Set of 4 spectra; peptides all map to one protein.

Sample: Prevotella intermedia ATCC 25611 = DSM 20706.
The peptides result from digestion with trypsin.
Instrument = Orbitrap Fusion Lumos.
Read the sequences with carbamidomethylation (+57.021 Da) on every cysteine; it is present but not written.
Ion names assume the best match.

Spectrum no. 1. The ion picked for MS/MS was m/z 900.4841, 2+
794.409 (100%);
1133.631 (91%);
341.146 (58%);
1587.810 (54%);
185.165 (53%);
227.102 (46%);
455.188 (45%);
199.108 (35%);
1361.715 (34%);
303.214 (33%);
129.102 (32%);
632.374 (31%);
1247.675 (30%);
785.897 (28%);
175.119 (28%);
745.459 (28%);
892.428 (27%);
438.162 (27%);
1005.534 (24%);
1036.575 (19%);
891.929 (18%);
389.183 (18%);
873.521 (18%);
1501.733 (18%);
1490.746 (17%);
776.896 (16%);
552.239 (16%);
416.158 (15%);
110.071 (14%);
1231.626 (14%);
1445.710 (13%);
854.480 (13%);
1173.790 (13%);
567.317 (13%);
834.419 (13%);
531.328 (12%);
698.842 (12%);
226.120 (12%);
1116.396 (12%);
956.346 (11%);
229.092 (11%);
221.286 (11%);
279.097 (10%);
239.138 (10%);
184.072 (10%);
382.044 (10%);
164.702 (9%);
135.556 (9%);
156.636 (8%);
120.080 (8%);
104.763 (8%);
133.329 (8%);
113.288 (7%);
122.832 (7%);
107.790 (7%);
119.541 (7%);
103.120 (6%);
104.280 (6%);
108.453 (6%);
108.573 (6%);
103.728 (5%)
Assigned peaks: y_2 +RK at 303.214, y_4 +ID at 531.328, y_5 +T at 632.374, y_6 +I at 745.459, y_7 +Q at 873.521, y_8 +Y at 1036.575, y_9 +P at 1133.631, y_9++ at 567.317, y_10 +N at 1247.675, y_11 +N at 1361.715, y_12 +E at 1490.746, y_13 +P at 1587.810, y_13++ at 794.409, y_1-H2O at 129.102, y_13-NH3++ at 785.897, a_2 at 185.165, internal PE-CO at 199.108, internal PE at 227.102, internal NN at 229.092, internal PEN at 341.146, internal PYQ at 389.183, internal PENN at 455.188, internal PENNP at 552.239
Proposed sequence: VIPENNPYQITIDRK (confidence 99%)

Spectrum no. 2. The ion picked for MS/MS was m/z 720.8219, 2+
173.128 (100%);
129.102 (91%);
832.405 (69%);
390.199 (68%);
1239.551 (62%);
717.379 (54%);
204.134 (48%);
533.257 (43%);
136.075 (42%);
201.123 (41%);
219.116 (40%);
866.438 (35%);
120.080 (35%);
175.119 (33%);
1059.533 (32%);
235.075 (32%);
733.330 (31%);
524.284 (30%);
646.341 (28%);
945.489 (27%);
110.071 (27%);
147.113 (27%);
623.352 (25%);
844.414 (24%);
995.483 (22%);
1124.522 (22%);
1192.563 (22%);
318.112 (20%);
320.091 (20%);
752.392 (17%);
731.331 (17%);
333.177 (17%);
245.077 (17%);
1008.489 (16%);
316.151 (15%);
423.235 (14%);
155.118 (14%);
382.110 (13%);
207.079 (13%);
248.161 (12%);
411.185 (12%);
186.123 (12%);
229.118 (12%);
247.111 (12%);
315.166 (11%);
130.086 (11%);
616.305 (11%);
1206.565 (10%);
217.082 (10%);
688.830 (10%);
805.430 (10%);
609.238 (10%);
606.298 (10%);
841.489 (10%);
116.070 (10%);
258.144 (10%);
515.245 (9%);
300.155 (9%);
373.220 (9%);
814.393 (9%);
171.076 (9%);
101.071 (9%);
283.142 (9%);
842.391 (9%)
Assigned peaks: y_1 +K at 147.113, y_2 +G at 204.134, y_3 +E at 333.177, y_4 +G at 390.199, y_5 +E(me) at 533.257, y_6 +L at 646.341, y_11 at 1206.565, b_2 +M(ox)S at 235.075, y_1-H2O at 129.102, y_1-NH3 at 130.086, y_2-H2O at 186.123, y_3-H2O at 315.166, y_3-NH3 at 316.151, y_5-H2O at 515.245, b_2-CH4SO at 171.076, a_2 at 207.079
Proposed sequence: M(ox)SMNLDSLE(me)GEGK (confidence 90%)

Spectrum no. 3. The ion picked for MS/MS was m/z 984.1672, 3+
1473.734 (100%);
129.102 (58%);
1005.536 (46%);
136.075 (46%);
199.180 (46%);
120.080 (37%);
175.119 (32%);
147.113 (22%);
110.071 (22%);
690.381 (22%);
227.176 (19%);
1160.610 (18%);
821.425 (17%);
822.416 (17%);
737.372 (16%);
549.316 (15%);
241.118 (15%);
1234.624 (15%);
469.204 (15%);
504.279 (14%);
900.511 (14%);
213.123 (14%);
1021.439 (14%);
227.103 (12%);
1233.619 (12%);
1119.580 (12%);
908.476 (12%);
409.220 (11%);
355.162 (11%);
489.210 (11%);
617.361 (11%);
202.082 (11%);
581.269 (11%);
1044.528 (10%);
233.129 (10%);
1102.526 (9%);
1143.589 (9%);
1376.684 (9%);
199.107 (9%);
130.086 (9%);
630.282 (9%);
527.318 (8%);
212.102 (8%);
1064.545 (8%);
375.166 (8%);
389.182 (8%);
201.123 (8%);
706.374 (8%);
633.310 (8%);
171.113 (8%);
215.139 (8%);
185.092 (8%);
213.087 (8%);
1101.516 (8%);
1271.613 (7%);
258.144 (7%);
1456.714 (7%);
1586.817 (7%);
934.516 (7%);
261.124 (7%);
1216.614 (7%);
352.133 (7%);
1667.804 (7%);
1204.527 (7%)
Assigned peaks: y_1 +R at 175.119, y_4 +TID at 504.279, y_5 +I at 617.361, y_7 +YQ at 908.476, y_8 +P at 1005.536, y_9 +N at 1119.580, y_10 +N at 1233.619, y_11 +E(me) at 1376.684, y_12 +P at 1473.734, y_12++ at 737.372, y_13 +I at 1586.817, b_2 +LI at 227.176, b_5 +DGK at 527.318, b_6 +Y at 690.381, b_9 +PNY at 1064.545, b_11++ +NS at 633.310, y_12-NH3 at 1456.714, a_2 at 199.180, internal NS at 202.082, internal PN at 212.102, internal PE(me)-CO at 213.123, internal IT at 215.139, internal YP-CO at 233.129, internal PE(me) at 241.118, internal YP at 261.124, internal PE(me)N at 355.162, internal YPN at 375.166, internal PYQ at 389.182, internal PE(me)NN at 469.204, internal PNYN at 489.210, Y immonium at 136.075, y_10 isotope at 1234.624
Proposed sequence: LIDGKYPNYNSVIPE(me)NNPYQITIDR (confidence 90%)

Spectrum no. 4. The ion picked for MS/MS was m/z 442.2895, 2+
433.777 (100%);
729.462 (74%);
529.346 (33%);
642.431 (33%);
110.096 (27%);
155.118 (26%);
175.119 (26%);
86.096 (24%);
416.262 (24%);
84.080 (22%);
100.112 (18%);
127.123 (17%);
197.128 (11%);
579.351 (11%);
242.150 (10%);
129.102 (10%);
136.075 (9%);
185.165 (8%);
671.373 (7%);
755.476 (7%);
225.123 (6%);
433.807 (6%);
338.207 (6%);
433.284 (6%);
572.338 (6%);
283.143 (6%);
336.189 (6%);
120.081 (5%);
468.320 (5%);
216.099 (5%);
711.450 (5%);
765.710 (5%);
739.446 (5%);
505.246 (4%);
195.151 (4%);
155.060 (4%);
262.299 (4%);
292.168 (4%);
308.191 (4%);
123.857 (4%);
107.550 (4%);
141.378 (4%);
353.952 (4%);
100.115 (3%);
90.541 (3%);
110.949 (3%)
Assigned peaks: y_1 +R at 175.119, y_4 +GAI at 416.262, y_5 +I at 529.346, y_6 +L at 642.431, y_7 +S at 729.462, b_1 +(+26)-K at 155.118, b_2 +S at 242.150, b_4 +LI at 468.320, y_7-H2O at 711.450, b_2-NH3 at 225.123, b_3-NH3 at 338.207, b_6-NH3 at 579.351, a_1 at 127.123, precursor-H2O++ at 433.284, precursor-NH3++ at 433.777, K-NH3 immonium at 84.080, L/I immonium at 86.096
Proposed sequence: (+26)-KSLIGAIR (confidence 90%)

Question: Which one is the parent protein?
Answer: Beta sliding clamp (dnaN, A0A2D3N9J5).

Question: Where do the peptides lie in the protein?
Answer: MSMNLDSLEGEGK (55-67), LIDGKYPNYNSVIPENNPYQITIDR (238-262), VIPENNPYQITIDRK (249-263), KSLIGAIR (263-270).

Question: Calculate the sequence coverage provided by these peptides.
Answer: 12% (46 of 374 residues).